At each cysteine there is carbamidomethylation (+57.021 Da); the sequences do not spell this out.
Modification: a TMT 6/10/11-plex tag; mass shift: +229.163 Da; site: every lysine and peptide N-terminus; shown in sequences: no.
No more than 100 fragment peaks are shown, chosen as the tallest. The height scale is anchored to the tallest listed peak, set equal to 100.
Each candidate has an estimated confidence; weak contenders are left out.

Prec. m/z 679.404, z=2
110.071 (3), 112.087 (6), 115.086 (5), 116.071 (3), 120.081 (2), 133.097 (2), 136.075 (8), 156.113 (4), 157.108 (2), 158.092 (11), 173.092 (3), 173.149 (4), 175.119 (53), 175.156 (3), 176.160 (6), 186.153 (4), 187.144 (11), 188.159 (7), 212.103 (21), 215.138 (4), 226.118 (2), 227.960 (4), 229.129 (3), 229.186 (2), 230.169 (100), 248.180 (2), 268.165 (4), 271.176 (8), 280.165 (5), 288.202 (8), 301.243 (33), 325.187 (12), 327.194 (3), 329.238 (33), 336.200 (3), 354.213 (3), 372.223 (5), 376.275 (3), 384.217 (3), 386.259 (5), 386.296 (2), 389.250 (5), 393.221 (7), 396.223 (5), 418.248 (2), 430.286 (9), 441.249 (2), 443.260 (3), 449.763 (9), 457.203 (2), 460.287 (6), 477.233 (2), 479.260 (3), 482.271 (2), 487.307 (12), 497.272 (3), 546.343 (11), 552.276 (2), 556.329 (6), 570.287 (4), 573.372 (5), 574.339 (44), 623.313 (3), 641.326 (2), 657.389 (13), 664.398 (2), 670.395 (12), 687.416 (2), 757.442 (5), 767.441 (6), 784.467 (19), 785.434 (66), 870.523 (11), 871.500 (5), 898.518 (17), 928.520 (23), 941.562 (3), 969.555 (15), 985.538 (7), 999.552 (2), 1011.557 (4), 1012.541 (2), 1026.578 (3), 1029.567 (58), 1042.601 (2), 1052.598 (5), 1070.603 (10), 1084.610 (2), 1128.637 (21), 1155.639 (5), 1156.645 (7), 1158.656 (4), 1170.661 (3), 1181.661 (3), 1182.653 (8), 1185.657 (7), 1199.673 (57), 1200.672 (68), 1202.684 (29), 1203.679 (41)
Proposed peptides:
#1 VTGSPNLATLR: 99%
Modified residues: only the fixed ones | Molecular formula: C56[13C]4H105N16[15N]O18 | Bonds covered: 10 of 10 | Neutral mass: 1356.793 Da
Assigned peaks: tag ion 230.169; b6 785.434; y10 1029.567; y1 175.119; b4 574.339; a1 301.243; b1 329.238; y9 928.520; internal PN 212.103; y7 784.467; b7 898.518; b8 969.555; b3 487.307; internal PNL 325.187; precursor-H2O 2+ 670.395; internal TL-CO 187.144; y1-NH3 158.092; a4 546.343; a7 870.523; b9 1070.603; b2 430.286; y2 288.202; y2-NH3 271.176; b4-H2O 556.329; y4 460.287; y7-NH3 767.441; Imm-R-NH3 112.087; y8 871.500; y3-NH3 372.223; internal PNLA 396.223; b9-H2O 1052.598; y3 389.250; a6 757.442; y5 573.372; internal TL 215.138; y10-H2O 1011.557; internal PNLAT 497.272; internal AT 173.092; a8 941.562; y4-NH3 443.260; y10-NH3 1012.541; y6 687.416; a9 1042.601; y1-H2O 157.108

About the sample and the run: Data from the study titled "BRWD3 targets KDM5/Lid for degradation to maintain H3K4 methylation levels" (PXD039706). The sample under study is from Drosophila melanogaster. Sample details: material: embryos; time: 18-24 h after egg laying; extract: anti-HA immunoprecipitation; mixed conditions: BRWD3-HA IP and Oregon-R control IP, 3 replicates each. Cleaved with trypsin. The instrument was Orbitrap Fusion, and the fragmentation method was HCD.